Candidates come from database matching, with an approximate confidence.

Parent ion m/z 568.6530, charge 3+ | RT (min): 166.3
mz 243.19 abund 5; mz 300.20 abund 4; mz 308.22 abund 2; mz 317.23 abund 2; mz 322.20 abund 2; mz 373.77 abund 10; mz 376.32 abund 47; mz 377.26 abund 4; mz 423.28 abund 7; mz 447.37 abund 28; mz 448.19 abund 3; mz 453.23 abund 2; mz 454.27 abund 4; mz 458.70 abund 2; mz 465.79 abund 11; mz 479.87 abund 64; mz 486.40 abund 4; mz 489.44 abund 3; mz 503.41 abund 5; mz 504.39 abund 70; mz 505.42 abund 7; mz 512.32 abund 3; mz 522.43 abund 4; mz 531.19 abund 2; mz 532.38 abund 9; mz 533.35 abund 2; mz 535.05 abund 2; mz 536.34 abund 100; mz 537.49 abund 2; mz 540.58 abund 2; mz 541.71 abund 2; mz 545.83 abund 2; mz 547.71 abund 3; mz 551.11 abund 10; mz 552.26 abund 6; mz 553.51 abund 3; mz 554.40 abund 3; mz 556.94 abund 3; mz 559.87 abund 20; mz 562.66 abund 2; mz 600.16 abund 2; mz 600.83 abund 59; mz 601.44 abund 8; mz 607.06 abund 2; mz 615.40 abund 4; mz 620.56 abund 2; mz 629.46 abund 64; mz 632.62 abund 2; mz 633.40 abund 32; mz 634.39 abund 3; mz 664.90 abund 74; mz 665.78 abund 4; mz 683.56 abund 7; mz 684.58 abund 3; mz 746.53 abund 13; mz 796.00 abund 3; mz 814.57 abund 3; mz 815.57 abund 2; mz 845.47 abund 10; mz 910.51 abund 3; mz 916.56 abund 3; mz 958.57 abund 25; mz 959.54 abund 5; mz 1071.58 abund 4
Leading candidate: (tmt)-FSYM(ox)AIIEGAK(tmt)
Chance of being right: 0.99
Calculated mass: 1702.9370 Da
Mass error: +0.1 ppm
Bonds covered: 7 of 10
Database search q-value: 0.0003
Protein: Tyrosine-protein phosphatase non-receptor type 2 (PTPN2, P17706)
Residues: 267-277
Assigned peaks:
mz 243.19 abund 5 = n/a; mz 300.20 abund 4 = n/a; mz 308.22 abund 2 = n/a; mz 317.23 abund 2 = y4++; mz 322.20 abund 2 = n/a; mz 373.77 abund 10 = y5++; mz 376.32 abund 47 = y1+; mz 377.26 abund 4 = n/a; mz 423.28 abund 7 = b5++; mz 447.37 abund 28 = y2+; mz 448.19 abund 3 = y2+ iso1; mz 453.23 abund 2 = n/a; mz 454.27 abund 4 = n/a; mz 458.70 abund 2 = n/a; mz 465.79 abund 11 = y7++; mz 479.87 abund 64 = b6++; mz 486.40 abund 4 = y3-H2O+; mz 489.44 abund 3 = n/a; mz 503.41 abund 5 = n/a; mz 504.39 abund 70 = y3+; mz 505.42 abund 7 = y3+ iso1; mz 512.32 abund 3 = n/a; mz 522.43 abund 4 = n/a; mz 531.19 abund 2 = n/a; mz 532.38 abund 9 = n/a; mz 533.35 abund 2 = n/a; mz 535.05 abund 2 = n/a; mz 536.34 abund 100 = b7++; mz 537.49 abund 2 = n/a; mz 540.58 abund 2 = n/a; mz 541.71 abund 2 = n/a; mz 545.83 abund 2 = n/a; mz 547.71 abund 3 = n/a; mz 551.11 abund 10 = n/a; mz 552.26 abund 6 = n/a; mz 553.51 abund 3 = n/a; mz 554.40 abund 3 = n/a; mz 556.94 abund 3 = n/a; mz 559.87 abund 20 = n/a; mz 562.66 abund 2 = n/a; mz 600.16 abund 2 = n/a; mz 600.83 abund 59 = b8++; mz 601.44 abund 8 = n/a; mz 607.06 abund 2 = n/a; mz 615.40 abund 4 = y4-H2O+; mz 620.56 abund 2 = n/a; mz 629.46 abund 64 = b9++; mz 632.62 abund 2 = n/a; mz 633.40 abund 32 = y4+; mz 634.39 abund 3 = y4+ iso1; mz 664.90 abund 74 = n/a; mz 665.78 abund 4 = n/a; mz 683.56 abund 7 = n/a; mz 684.58 abund 3 = n/a; mz 746.53 abund 13 = y5+; mz 796.00 abund 3 = n/a; mz 814.57 abund 3 = n/a; mz 815.57 abund 2 = n/a; mz 845.47 abund 10 = b5+; mz 910.51 abund 3 = n/a; mz 916.56 abund 3 = n/a; mz 958.57 abund 25 = b6+; mz 959.54 abund 5 = b6+ iso1; mz 1071.58 abund 4 = b7+

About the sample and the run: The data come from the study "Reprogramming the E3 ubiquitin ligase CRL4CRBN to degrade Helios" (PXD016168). The specimen is from Homo sapiens. Recorded for this sample: run type: fraction series; strain: Jurkat; material: cells; health: T-cell acute lymphoblastic leukemia cell line; time: 4 hours; tmt channels: vehicle (DMSO) x3, ALV1 1 µM, ALV2 1 µM; fraction: 13. The peptides come from proteins digested with trypsin. Fragmentation by CID; spectra measured on Orbitrap Fusion Lumos. Low-resolution MS/MS; allow 0.5 m/z on fragment masses.